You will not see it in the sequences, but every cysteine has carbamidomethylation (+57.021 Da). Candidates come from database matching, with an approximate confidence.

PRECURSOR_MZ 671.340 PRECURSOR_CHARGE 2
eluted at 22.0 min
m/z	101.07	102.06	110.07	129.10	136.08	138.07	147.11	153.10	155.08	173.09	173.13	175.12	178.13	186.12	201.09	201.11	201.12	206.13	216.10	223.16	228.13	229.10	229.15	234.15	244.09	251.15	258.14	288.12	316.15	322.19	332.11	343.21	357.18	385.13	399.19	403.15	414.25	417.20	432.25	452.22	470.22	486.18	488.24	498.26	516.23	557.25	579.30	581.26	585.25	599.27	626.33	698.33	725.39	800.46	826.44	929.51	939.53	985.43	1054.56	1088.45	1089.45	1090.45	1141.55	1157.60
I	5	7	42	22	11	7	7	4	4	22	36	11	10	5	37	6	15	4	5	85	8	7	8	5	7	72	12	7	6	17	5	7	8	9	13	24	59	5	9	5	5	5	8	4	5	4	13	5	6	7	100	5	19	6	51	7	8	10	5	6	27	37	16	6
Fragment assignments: 175.12 -> y_1 | 343.21 -> y_3 | 414.25 -> y_4 | 626.33 -> y_6 | 725.39 -> y_7 | 826.44 -> y_8 | 939.53 -> y_9 | 1054.56 -> y_10 | 201.09 -> b_2 | 288.12 -> b_3 | 403.15 -> b_4 | 516.23 -> b_5 | 385.13 -> b_4-H2O | 599.27 -> b_6-H2O | 698.33 -> b_7-H2O | 173.09 -> a_2 | 488.24 -> a_5 | 316.15 -> internal SDI | 332.11 -> internal ESD | 417.20 -> internal SDIT | 452.22 -> internal PDAPA | 102.06 -> immonium E
Sequences that fit: {"AESDITVPDAPAR": "90%"}
Elemental formula: C56H92N16O22
Theoretical neutral mass: 1340.6572 Da
Matched intensity: 41%
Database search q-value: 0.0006
Precursor neutral mass: 1340.665 Da

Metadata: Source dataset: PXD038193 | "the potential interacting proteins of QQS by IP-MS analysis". Derived from Arabidopsis thaliana. The sample: material: anthers; time: flower stage 12-15; genotype: QQS overexpression (35S:QQS-Flag); extract: anti-FLAG immunoprecipitation. enzyme=trypsin. Fragmentation by HCD; spectra measured on LTQ.